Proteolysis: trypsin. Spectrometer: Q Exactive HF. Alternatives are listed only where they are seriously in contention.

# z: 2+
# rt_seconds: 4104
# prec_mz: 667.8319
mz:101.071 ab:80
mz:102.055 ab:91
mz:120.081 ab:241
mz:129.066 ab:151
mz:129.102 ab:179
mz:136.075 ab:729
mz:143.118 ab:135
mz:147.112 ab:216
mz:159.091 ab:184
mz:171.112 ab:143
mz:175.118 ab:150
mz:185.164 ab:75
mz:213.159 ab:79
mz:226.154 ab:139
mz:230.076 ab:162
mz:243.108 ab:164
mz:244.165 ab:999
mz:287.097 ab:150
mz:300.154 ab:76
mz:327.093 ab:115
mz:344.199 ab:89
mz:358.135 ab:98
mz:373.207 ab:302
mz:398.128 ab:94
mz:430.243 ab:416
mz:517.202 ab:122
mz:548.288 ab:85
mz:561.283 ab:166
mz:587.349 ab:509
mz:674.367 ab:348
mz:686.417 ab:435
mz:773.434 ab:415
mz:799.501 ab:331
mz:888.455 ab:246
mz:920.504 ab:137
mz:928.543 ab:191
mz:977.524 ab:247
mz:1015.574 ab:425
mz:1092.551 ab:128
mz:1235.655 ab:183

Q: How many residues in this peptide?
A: The peptide has 12 residues.

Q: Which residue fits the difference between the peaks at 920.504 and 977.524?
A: The gap comes to 57.020. The residue that fits is glycine (G), residue mass 57.021.

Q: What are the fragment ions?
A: 147.112 [y1 +K], 244.165 [y2 +P], 430.243 [y3 +W], 561.283 [y4 +M], 674.367 [y5 +L], 773.434 [y6 +V], 920.504 [y7 +F], 977.524 [y8 +G], 1092.551 [y9 +D], 129.066 [b2 +AG], 243.108 [b3 +N], 358.135 [b4 +D], 129.102 [y1-H2O], 226.154 [y2-H2O], 398.128 [b5-NH3], 101.071 [a2], 185.164 [int VL-CO], 213.159 [int VL], 230.076 [int ND], 287.097 [int GND], 344.199 [int VLM], 120.081 [immonium F], 159.091 [immonium W]

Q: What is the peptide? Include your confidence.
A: AGNDGFVLMWPK, 99%